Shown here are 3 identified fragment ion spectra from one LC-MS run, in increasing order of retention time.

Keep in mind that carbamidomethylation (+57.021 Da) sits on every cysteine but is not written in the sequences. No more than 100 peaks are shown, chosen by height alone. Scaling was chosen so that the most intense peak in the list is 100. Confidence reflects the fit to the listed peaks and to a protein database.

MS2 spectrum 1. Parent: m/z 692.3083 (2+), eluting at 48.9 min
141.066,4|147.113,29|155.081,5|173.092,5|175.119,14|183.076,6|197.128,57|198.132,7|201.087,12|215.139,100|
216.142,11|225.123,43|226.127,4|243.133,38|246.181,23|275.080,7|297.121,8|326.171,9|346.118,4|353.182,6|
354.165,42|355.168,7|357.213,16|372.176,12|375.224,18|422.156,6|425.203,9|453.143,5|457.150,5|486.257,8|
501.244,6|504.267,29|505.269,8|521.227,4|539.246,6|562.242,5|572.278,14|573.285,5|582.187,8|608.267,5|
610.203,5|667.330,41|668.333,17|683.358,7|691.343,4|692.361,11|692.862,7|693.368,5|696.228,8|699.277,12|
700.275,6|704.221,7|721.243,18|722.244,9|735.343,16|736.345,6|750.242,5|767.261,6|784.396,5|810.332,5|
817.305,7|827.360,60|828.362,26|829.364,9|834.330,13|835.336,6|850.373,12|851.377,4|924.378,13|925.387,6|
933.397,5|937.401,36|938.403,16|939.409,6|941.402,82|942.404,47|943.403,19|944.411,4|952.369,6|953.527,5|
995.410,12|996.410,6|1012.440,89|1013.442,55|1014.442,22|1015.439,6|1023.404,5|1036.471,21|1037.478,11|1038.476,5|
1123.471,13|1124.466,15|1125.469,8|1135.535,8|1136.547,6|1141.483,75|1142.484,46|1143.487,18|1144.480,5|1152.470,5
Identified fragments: 147.11 -> y1, 246.18 -> y2, 375.22 -> y3, 504.27 -> y4, 667.33 -> y5, 827.36 -> y6, 941.40 -> y7, 1012.44 -> y8, 1141.48 -> y9, 243.13 -> b2, 372.18 -> b3, 357.21 -> y3-H2O, 486.26 -> y4-H2O, 810.33 -> y6-NH3, 924.38 -> y7-NH3, 995.41 -> y8-NH3, 1123.47 -> y9-H2O, 1124.47 -> y9-NH3, 562.24 -> y9-H2O++, 225.12 -> b2-H2O, 354.17 -> b3-H2O, 425.20 -> b4-H2O, 539.25 -> b5-H2O, 699.28 -> b6-H2O, 215.14 -> a2, 173.09 -> Q(+0.98)A-CO internal, 201.09 -> Q(+0.98)A internal, 275.08 -> NC internal, 346.12 -> ANC internal, 422.16 -> YEE internal, 453.14 -> CYE internal, 521.23 -> YEEV internal, 582.19 -> CYEE internal, 216.14 -> a2 isotope, 226.13 -> b2-H2O isotope, 355.17 -> b3-H2O isotope, 505.27 -> y4 isotope, 668.33 -> y5 isotope, 700.28 -> b6-H2O isotope, 828.36 -> y6 isotope, 829.36 -> y6 2nd isotope, 925.39 -> y7-NH3 isotope, 942.40 -> y7 isotope, 943.40 -> y7 2nd isotope, 944.41 -> y7 3rd isotope, 996.41 -> y8-NH3 isotope, 1013.44 -> y8 isotope, 1014.44 -> y8 2nd isotope, 1015.44 -> y8 3rd isotope, 1125.47 -> y9-NH3 isotope, 1142.48 -> y9 isotope, 1143.49 -> y9 2nd isotope
Match: ELQ(+0.98)ANCYEEVK
Confidence: 0.99
Calculated mass: 1382.6024 Da | Precursor neutral mass: 1382.602 Da | Residues the ladder does not order: E1-L2

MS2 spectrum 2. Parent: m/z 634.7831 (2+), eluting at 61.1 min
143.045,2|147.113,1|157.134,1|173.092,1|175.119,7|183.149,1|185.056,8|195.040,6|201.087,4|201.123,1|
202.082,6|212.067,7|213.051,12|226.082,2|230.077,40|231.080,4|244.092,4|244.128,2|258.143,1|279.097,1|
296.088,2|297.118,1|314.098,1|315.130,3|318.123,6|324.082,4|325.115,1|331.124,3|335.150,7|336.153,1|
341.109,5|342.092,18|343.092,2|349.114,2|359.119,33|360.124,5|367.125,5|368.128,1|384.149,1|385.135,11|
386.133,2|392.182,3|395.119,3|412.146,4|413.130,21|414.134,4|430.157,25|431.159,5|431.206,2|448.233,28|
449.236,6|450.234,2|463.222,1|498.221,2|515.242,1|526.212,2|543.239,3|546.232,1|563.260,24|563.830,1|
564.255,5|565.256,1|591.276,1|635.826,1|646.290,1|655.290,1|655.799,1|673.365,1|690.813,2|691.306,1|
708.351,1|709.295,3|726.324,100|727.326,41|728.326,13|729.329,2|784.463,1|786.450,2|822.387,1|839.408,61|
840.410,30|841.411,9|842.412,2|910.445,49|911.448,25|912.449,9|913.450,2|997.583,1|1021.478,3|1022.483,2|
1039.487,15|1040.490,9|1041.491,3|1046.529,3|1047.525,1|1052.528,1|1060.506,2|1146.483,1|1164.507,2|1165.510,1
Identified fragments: 175.12 -> y1, 335.15 -> y2, 448.23 -> y3, 563.26 -> y4, 726.32 -> y5, 839.41 -> y6, 910.45 -> y7, 1039.49 -> y8, 230.08 -> b2, 359.12 -> b3, 430.16 -> b4, 543.24 -> b5, 318.12 -> y2-NH3, 431.21 -> y3-NH3, 546.23 -> y4-NH3, 709.30 -> y5-NH3, 822.39 -> y6-NH3, 1021.48 -> y8-H2O, 212.07 -> b2-H2O, 213.05 -> b2-NH3, 341.11 -> b3-H2O, 342.09 -> b3-NH3, 412.15 -> b4-H2O, 413.13 -> b4-NH3, 526.21 -> b5-NH3, 202.08 -> a2, 331.12 -> a3, 515.24 -> a5, 173.09 -> EA-CO internal, 201.09 -> EA internal, 226.08 -> NE-H2O internal, 244.09 -> NE internal, 279.10 -> YD internal, 297.12 -> NEA-H2O internal, 315.13 -> NEA internal, 392.18 -> IYD internal, 463.22 -> AIYD internal, 231.08 -> b2 isotope, 336.15 -> y2 isotope, 360.12 -> b3 isotope, 414.13 -> b4-NH3 isotope, 431.16 -> b4 isotope, 449.24 -> y3 isotope, 727.33 -> y5 isotope, 728.33 -> y5 2nd isotope, 729.33 -> y5 3rd isotope, 840.41 -> y6 isotope, 841.41 -> y6 2nd isotope, 842.41 -> y6 3rd isotope, 911.45 -> y7 isotope, 912.45 -> y7 2nd isotope, 913.45 -> y7 3rd isotope, 1022.48 -> y8-H2O isotope, 1040.49 -> y8 isotope, 1041.49 -> y8 2nd isotope
Match: DNEAIYDICR
Confidence: 0.99
Calculated mass: 1267.5503 Da | Precursor neutral mass: 1267.552 Da | Residues the ladder does not order: D1-N2

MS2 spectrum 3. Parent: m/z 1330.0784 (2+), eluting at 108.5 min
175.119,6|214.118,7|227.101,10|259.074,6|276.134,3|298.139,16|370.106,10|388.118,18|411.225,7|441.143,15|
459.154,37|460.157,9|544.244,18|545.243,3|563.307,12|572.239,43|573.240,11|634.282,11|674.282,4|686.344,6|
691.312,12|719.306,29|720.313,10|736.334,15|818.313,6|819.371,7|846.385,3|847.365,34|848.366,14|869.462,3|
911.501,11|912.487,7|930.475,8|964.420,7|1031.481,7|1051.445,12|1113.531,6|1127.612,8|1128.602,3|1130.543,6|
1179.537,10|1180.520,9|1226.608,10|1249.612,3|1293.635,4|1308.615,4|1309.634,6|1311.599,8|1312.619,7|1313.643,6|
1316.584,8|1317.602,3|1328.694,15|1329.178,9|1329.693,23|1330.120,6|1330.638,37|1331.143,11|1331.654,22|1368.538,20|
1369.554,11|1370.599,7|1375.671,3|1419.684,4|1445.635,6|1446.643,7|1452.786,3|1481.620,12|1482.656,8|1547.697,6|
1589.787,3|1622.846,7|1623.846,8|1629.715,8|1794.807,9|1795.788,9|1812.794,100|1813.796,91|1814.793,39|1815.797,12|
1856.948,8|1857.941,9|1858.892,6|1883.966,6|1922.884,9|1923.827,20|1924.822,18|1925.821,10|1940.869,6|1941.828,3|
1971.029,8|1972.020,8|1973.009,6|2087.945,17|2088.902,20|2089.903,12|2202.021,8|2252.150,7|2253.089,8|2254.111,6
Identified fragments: 634.28 -> y5, 964.42 -> y8, 1051.45 -> y9, 1368.54 -> y12, 1481.62 -> y13, 1812.79 -> y16, 1941.83 -> y17, 2088.90 -> y18, 847.37 -> b7, 1794.81 -> y16-H2O, 1923.83 -> y17-H2O, 819.37 -> a7, 298.14 -> PEA internal, 411.23 -> PEAL internal, 848.37 -> b7 isotope, 1813.80 -> y16 isotope, 1814.79 -> y16 2nd isotope, 1815.80 -> y16 3rd isotope, 1924.82 -> y17-H2O isotope, 1925.82 -> y17-H2O 2nd isotope, 2089.90 -> y18 isotope
Match: CPEALFQ(+0.98)PSFLGMESCGIHETTF
Confidence: 0.90
Calculated mass: 2658.1440 Da | Precursor neutral mass: 2658.142 Da | Residues the ladder does not order: C1-L5, P8-F10, G12-E14, C16-I18, H19-F23

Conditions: The sample was prepared from Homo sapiens. Experimental condition: strain: NB4; material: cells; medium: RPMI-1640; method: label-free nanoLC-MS/MS, Q Exactive, Top10 HCD. Note that fragmentation was by HCD.